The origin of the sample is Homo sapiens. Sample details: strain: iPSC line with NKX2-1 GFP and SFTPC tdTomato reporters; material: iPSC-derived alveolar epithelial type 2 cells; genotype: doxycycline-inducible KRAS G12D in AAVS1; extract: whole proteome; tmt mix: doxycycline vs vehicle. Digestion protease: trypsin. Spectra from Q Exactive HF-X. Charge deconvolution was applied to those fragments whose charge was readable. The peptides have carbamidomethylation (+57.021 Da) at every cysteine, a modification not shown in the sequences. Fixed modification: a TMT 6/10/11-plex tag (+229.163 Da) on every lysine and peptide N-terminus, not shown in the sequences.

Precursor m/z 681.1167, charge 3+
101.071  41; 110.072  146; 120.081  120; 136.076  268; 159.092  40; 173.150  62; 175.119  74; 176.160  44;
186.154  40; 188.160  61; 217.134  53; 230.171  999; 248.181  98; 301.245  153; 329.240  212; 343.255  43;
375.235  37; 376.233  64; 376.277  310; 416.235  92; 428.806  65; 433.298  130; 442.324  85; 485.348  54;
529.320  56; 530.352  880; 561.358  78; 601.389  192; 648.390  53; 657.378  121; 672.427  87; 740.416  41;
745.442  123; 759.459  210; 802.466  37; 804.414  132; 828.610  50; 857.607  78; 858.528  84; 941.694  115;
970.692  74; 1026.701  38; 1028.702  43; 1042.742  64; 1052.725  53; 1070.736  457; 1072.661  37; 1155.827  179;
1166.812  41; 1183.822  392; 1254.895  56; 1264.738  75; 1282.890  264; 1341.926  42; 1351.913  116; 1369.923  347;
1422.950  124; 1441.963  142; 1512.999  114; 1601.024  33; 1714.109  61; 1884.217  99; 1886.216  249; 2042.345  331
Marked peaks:
ion	m/z
y(1) +K	376.277
y(2) +G	433.298
y(3) +P	530.352
y(4) +A	601.389
y(5) +A	672.427
y(6) +S	759.459
y(7) +V	858.528
y(9) +TL	1072.661
b(1) +V	329.240
b(2) +L	442.324
b(4)^2+ +GK	428.806
b(5)^2+ +I	485.348
b(6) +T	1070.736
b(7) +L	1183.822
b(8) +V	1282.890
b(9) +S	1369.923
b(6)-H2O	1052.725
b(9)-H2O	1351.913
b(10)-H2O	1422.950
a(1)	301.245
a(6)	1042.742
a(7)	1155.827
a(8)	1254.895
a(9)	1341.926
whole tag	230.171
Proposed peptides:
#1 VLGKITLVSAAPGK, 99%
Molecular formula: C86[13C]12H172N19[15N]3O23
Calculated monoisotopic mass: 2040.3279 Da
Error: +0.2 ppm
Explained intensity: 62%
Bonds covered: 12 of 13
From protein: Acyl-coenzyme A thioesterase 13 (ACOT13, Q9NPJ3)
Protein positions: 24-37